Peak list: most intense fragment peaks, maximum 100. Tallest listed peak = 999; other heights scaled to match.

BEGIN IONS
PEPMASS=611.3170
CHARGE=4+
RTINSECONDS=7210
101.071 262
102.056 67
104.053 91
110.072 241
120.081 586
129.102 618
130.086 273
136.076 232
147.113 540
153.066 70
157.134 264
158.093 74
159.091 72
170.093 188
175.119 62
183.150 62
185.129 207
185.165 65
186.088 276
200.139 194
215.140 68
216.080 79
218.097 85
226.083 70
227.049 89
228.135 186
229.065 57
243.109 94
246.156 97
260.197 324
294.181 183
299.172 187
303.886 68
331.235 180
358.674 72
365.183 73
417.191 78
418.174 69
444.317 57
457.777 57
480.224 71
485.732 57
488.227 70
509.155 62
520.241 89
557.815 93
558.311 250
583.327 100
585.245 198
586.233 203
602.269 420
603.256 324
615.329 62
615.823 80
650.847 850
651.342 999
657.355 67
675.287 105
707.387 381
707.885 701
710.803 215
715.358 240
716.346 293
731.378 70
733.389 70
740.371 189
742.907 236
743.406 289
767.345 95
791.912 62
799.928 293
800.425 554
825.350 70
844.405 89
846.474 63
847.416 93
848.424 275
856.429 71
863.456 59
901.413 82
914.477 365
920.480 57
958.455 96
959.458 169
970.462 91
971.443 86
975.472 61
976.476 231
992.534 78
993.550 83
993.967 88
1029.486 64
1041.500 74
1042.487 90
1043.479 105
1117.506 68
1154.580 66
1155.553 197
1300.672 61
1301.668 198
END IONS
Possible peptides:
* KQC[Carbamidomethyl]AN[Deamidated]LQNAIADAEQRGELALK: moderate
* KQC[Carbamidomethyl]ANLQ[Deamidated]NAIADAEQRGELALK: very low
* KQ[Deamidated]C[Carbamidomethyl]ANLQNAIADAEQRGELALK: very low
* KQC[Carbamidomethyl]ANLQN[Deamidated]AIADAEQRGELALK: very low
Species: Homo sapiens
Fragment ions (best match):
* 650.85 = y12++
* 129.10 = y1-H2O
* 800.43 = y15++ isotope
* 147.11 = y1
* 707.39 = y13++
* 260.20 = y2
* 603.26 = b5
* 716.35 = b6
* 799.93 = y15++
* 743.41 = y14++ isotope
* 130.09 = y1-NH3
* 101.07 = immonium Q
* 742.91 = y14++
* 586.23 = b5-NH3
* 585.25 = b5-H2O
* 299.17 = internal NAI
* 331.24 = y3
* 958.46 = b8
* 557.82 = y10++
* 844.41 = b7
* 417.19 = b3
* 358.67 = b6++
* 488.23 = b4
* 102.06 = immonium E
* 1029.49 = b9
* 615.33 = y11++
* 1300.67 = y12
* 444.32 = y4
* 457.78 = y8++

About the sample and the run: The sample under study is from Homo sapiens. Recorded for this sample: material: stimulated saliva; extract: LysC and trypsin digest; method: nano-LC C18 reversed phase, Q Exactive HF, top12 DDA HCD. Enzyme used for proteolysis: trypsin. Peptide fragmentation: HCD.